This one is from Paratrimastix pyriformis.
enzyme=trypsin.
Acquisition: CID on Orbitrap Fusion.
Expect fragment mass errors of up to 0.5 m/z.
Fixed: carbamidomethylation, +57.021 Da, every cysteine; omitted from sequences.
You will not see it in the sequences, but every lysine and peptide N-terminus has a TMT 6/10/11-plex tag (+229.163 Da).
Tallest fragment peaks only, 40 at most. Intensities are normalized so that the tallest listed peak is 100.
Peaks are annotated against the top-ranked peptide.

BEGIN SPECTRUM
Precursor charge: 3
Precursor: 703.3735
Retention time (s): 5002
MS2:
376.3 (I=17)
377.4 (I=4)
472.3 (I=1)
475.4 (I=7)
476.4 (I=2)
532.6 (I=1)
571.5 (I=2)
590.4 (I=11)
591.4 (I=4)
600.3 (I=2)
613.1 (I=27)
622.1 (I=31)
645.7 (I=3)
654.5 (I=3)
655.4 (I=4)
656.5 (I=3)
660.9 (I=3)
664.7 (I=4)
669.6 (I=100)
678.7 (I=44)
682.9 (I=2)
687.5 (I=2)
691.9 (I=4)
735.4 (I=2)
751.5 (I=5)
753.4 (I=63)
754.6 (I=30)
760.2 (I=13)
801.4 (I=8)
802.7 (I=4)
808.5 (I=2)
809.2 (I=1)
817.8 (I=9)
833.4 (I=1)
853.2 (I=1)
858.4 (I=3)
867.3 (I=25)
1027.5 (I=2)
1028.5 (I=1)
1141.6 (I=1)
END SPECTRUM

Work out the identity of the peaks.
  376.3 y1 +K
  475.4 y2 +V
  590.4 y3 +D
  753.4 y4 +Y
  654.5 y9^2
  472.3 b2 +NQ
  600.3 b4 +AG
  801.4 b6 +SN
  1027.5 b8 +PE
  1141.6 b9 +N
  622.1 b10^2 +T
  678.7 b11^2 +I
  760.2 b12^2 +Y
  817.8 b13^2 +D
  867.3 b14^2 +V
  613.1 b10-H2O^2
  669.6 b11-H2O^2
  808.5 b13-H2O^2
  476.4 y2+i
  591.4 y3+i
  754.6 y4+i
  1028.5 b8+i

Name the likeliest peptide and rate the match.
* NQAGSNPENTIYDVK - 99%

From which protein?
Luminal-binding protein 4 (PAPYR_3039, A0ABQ8UTB7), residues 188 to 202.